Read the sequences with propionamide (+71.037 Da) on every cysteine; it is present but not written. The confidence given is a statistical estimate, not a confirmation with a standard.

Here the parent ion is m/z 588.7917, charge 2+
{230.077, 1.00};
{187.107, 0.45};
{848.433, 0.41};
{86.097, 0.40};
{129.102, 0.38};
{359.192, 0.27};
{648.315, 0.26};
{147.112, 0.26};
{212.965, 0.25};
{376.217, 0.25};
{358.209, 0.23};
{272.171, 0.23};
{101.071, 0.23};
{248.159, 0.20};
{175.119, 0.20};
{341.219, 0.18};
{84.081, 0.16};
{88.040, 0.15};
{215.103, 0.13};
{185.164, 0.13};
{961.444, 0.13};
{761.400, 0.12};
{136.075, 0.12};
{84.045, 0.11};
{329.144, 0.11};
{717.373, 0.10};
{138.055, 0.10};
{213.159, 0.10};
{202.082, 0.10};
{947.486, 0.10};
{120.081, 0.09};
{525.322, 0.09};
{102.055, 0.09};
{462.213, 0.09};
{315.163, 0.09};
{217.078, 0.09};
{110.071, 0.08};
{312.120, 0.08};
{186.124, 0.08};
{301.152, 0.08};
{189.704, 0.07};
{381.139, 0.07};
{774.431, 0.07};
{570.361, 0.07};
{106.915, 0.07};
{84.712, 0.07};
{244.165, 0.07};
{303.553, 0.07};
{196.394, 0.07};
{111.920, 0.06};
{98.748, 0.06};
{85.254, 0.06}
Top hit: DNVSISVEEGK (confident)
PTMs: none
Chemical formula: C48H81N13O21
Theoretical neutral mass: 1175.5670 Da
Matched intensity: 53%
Bond coverage: 6 of 10
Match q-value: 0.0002
Source protein: Bifunctional glutamate/proline--tRNA ligase (EPRS1, A0AAA9TMZ2)
Protein positions: 26-36
Organism: Bos taurus
Measured neutral mass: 1175.569 Da
Stretches of unproven order: D1-N2, S6-V7, E8-G10
Annotated peaks: [(84.045, "Imm-E-H2O"), (84.081, "Imm-K-NH3"), (86.097, "Imm-L/I"), (88.040, "a1"), (102.055, "Imm-E"), (129.102, "y1-H2O"), (147.112, "y1"), (186.124, "y2-H2O"), (187.107, "y2-NH3"), (202.082, "a2"), (230.077, "b2"), (301.152, "a3"), (312.120, "b3-NH3"), (315.163, "y3-H2O"), (329.144, "b3"), (462.213, "y4"), (648.315, "y6"), (761.400, "y7"), (848.433, "y8"), (947.486, "y9")]

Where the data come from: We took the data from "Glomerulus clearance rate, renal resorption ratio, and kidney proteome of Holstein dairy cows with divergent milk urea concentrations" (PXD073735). The sample was taken from Bos taurus. Peptides were produced with trypsin as the protease. MS instrument: Q Exactive HF.